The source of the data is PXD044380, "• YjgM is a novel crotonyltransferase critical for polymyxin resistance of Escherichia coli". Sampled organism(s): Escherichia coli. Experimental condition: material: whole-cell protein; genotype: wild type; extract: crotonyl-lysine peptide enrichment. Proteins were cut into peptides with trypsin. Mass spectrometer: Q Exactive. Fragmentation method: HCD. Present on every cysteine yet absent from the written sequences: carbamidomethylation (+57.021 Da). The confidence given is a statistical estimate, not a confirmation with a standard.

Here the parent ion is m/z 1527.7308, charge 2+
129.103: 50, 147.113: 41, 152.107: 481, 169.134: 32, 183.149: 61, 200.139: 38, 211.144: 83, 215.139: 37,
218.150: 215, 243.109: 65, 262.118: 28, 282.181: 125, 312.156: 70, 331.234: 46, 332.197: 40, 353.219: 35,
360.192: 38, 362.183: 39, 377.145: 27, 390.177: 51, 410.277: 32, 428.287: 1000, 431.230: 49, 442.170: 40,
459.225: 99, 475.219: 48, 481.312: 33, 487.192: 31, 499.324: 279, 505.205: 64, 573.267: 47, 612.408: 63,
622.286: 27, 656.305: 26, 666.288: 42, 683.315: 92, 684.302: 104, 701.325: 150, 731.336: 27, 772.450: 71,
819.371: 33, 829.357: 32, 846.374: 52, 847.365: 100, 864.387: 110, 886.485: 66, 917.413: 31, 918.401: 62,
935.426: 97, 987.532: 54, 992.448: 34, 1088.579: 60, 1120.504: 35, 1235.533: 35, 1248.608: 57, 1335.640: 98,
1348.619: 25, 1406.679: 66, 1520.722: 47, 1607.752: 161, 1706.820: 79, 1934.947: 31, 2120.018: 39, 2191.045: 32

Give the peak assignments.
129.103	y1-H2O
147.113	y1
183.149	int PL-CO
200.139	y2-H2O
211.144	int PL
218.150	y2
243.109	b3
262.118	int NF
282.181	int LAP
312.156	int DK(+68.03)
331.234	y3
332.197	int K(+68.03)Y-CO
353.219	int APLA
360.192	int K(+68.03)Y
362.183	a4
377.145	int NFD
390.177	b4
410.277	y4-H2O
428.287	y4
431.230	int K(+68.03)YA
459.225	int FDK(+68.03)
475.219	int DK(+68.03)Y
487.192	b5-H2O
499.324	y5
505.205	b5
573.267	int NFDK(+68.03)
612.408	y6
622.286	int FDK(+68.03)Y
683.315	b6-H2O
684.302	b6-NH3
701.325	b6
846.374	b7-H2O
847.365	b7-NH3
864.387	b7
886.485	y8
917.413	b8-H2O
918.401	b8-NH3
935.426	b8
987.532	y9
992.448	b9
1088.579	y10
1120.504	b10
1235.533	b11
1248.608	y11
1335.640	y12
1348.619	b12
1406.679	y13
1520.722	y14
1607.752	y15
1706.820	y16
1934.947	y18
2120.018	y20
2191.045	y21

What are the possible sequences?
* GANFDK(+68.03)YAGQDIVSNASCTTNCLAPLAK (prob. 90%)

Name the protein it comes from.
Glyceraldehyde-3-phosphate dehydrogenase A (gapA, P0A9B4), residues 133 to 160.

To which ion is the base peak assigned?
m/z 428.287 corresponds to y4, i.e. the last 4 residues (PLAK), charge 1+.

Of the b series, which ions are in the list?
b3, b4, b5, b6, b7, b8, b9, b10, b11 and b12.